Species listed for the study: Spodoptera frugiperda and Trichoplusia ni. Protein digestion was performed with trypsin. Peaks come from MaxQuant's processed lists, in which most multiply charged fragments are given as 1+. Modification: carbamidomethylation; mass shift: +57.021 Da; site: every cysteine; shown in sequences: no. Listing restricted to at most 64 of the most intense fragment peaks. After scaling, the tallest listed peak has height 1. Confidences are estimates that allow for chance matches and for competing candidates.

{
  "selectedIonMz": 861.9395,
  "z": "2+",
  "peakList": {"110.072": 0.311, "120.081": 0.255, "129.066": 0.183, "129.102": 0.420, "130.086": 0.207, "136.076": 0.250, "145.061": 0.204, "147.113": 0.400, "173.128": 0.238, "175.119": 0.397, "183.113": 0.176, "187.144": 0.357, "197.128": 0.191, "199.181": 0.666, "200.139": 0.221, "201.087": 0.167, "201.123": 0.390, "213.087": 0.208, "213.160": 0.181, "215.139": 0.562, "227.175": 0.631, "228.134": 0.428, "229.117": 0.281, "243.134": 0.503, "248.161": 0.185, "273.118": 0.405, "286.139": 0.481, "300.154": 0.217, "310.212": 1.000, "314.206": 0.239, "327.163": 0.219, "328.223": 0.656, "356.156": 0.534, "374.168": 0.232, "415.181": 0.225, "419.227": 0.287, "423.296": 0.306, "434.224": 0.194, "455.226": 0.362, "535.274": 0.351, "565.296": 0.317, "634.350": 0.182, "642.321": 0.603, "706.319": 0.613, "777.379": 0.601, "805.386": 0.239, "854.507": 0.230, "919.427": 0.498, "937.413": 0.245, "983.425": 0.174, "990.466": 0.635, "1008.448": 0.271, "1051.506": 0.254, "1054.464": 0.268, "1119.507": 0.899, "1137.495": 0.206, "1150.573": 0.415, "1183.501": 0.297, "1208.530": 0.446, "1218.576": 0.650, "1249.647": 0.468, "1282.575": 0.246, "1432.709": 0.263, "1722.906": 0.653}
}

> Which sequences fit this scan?
- IITIVEANYPETM[Oxidation]GR	99%

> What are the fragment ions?
y1 at 175.119; y6 at 706.319; y8 at 983.425; y9 at 1054.464; y10 at 1183.501; y11 at 1282.575; b2 at 227.175; b3 at 328.223; b8 at 854.507; y6-CH4SO at 642.321; y7-CH4SO at 805.386; y8-CH4SO at 919.427; y9-CH4SO at 990.466; y10-CH4SO at 1119.507; y11-CH4SO at 1218.576; y13-CH4SO at 1432.709; b3-H2O at 310.212; b4-H2O at 423.296; a2 at 199.181; int VEA at 300.154; int TIV at 314.206; imm. Y at 136.076

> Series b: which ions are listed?
b2, b3 and b8.

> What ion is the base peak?
m/z 310.212 corresponds to b3-H2O, i.e. the first 3 residues (IIT), charge 1+ after loss of water.

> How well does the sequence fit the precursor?
The calculated value is m/z 861.9402, and the resulting error is -0.8 ppm.

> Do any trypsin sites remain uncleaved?
Zero missed sites.